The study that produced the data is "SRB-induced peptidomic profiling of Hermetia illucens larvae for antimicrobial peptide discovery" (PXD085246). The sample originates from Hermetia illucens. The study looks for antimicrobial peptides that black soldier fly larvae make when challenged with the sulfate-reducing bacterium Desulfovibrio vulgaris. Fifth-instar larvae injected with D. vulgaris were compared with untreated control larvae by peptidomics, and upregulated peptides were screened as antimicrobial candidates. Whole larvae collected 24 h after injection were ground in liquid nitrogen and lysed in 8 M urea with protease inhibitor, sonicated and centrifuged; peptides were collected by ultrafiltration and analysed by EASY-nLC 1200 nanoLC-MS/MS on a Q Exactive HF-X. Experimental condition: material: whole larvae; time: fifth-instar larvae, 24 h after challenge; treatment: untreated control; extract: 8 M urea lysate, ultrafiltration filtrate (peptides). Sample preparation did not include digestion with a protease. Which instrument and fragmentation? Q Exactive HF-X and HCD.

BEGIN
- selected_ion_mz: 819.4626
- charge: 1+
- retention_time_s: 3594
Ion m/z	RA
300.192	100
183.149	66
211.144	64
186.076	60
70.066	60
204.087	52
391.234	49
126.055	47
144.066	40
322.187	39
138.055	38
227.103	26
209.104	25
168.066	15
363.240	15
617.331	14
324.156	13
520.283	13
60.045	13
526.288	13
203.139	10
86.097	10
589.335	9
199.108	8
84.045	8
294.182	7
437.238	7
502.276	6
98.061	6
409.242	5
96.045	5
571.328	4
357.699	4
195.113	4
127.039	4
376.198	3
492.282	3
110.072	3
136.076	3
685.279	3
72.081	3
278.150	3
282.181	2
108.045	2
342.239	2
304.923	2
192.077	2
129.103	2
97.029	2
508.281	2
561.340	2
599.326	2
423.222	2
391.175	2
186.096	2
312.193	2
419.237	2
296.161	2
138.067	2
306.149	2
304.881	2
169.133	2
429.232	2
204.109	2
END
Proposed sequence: PPVPEPIA
Confidence: very high, 99%
Modified residues: none
Elemental formula: C39H62N8O11
Monoisotopic mass: 818.4538 Da
Cleavages seen: 5 of 7
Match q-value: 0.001
From protein: Uncharacterized protein (HERILL_LOCUS120, A0A7R8U9M4)
Organism: Hermetia illucens
Neutral mass: 818.455 Da
Stretches of unproven order: I7-A8
Peak annotations: immonium P at 70.066, immonium V at 72.081, immonium E-H2O at 84.045, immonium L/I at 86.097, b2 at 195.113, y2 at 203.139, y3-H2O at 282.181, b3 at 294.182, y3 at 300.192, internal PEP at 324.156, a4 at 363.240, b4 at 391.234, internal PVPE at 423.222, y4 at 429.232, internal PEPI at 437.238, y5-H2O at 508.281, y5 at 526.288, a6 at 589.335, b6 at 617.331